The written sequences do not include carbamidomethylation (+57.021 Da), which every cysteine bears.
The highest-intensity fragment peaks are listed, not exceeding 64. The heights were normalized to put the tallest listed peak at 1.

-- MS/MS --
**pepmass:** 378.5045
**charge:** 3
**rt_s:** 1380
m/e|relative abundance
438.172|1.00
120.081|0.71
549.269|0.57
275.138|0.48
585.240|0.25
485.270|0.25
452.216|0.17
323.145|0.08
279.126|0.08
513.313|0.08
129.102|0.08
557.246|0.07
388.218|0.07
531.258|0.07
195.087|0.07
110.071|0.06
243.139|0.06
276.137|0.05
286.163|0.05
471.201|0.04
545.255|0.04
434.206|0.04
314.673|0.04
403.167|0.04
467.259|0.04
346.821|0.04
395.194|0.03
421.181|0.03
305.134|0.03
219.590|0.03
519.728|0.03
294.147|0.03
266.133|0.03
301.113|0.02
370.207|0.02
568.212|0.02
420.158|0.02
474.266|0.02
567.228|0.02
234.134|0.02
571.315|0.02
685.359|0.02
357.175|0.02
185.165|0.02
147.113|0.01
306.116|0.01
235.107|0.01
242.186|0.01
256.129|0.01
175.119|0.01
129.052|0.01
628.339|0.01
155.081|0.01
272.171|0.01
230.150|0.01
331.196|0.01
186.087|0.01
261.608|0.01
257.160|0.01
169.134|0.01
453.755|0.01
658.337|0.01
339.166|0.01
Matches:
  HGQDFPGTM[Oxidation]K (prob. 99%)
Chemical formula: C48H72N14O16S
Calculated mass: 1132.4971 Da
Mass error: -4.8 ppm
Bonds covered: 8 of 9
Source protein: Proto-oncogene vav (VAV1, P15498)
Taxon: Homo sapiens
Order not shown by the fragments: H1-G2
What each peak is: 438.172 (b4), 120.081 (immonium F), 549.269 (y5), 275.138 (y5²⁺), 585.240 (b5), 485.270 (y5-CH4SO), 452.216 (y4), 323.145 (b3), 129.102 (y1-H2O), 557.246 (a5), 388.218 (y4-CH4SO), 531.258 (y5-H2O), 195.087 (b2), 110.071 (immonium H), 243.139 (y5-CH4SO²⁺), 276.137 (y2-H2O), 434.206 (y4-H2O), 403.167 (int. PGTM[Oxidation]), 395.194 (y3), 305.134 (b3-H2O), 219.590 (b4²⁺), 294.147 (y2), 266.133 (y5-H2O²⁺), 301.113 (int. GQD), 568.212 (b5-NH3), 420.158 (b4-H2O), 567.228 (b5-H2O), 357.175 (precursor-CH4SO³⁺), 147.113 (y1), 306.116 (b3-NH3), 256.129 (int. PGT), 155.081 (int. PG), 230.150 (y2-CH4SO), 331.196 (y3-CH4SO), 186.087 (int. GQ)

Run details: Species sampled: Homo sapiens. Protease: trypsin. Precursor fragmentation: HCD.